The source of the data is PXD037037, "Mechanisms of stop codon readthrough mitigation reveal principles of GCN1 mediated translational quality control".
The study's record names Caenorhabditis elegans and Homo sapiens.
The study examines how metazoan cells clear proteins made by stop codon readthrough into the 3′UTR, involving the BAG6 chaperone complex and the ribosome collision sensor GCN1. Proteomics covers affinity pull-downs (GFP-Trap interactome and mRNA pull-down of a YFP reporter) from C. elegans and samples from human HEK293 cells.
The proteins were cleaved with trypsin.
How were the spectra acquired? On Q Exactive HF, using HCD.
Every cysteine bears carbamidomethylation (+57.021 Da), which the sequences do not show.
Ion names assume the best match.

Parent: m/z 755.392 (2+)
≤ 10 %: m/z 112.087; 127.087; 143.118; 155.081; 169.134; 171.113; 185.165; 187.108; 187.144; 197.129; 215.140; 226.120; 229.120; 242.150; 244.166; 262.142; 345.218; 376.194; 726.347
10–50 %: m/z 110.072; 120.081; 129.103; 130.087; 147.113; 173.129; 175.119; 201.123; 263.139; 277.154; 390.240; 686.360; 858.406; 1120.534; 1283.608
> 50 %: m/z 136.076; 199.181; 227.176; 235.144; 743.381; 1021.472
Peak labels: y1+ 175.119 | y3+ 376.194 | y6+ 686.360 | y7+ 743.381 | y8+ 858.406 | y9+ 1021.472 | y10+ 1120.534 | y11+ 1283.608 | b2+ 227.176 | b3+ 390.240 | y7-NH3+ 726.347 | a2+ 199.181 | GP-CO internal 127.087 | GP internal 155.081 | YV-CO internal 235.144 | YV internal 263.139 | IY internal 277.154 | imm. R-NH3 112.087 | imm. Y 136.076
ID: LIYVYDGPNVNSR (prob. 99%)
Formula: C68H104N18O21 | Monoisotopic mass: 1508.7623 Da | Bond coverage: 8 of 12 | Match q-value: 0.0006 | Source protein: CUB-like domain-containing protein (cld-9, G5EFQ6) | Residues: 184-196 | Species: Caenorhabditis elegans | Measured neutral mass: 1508.769 Da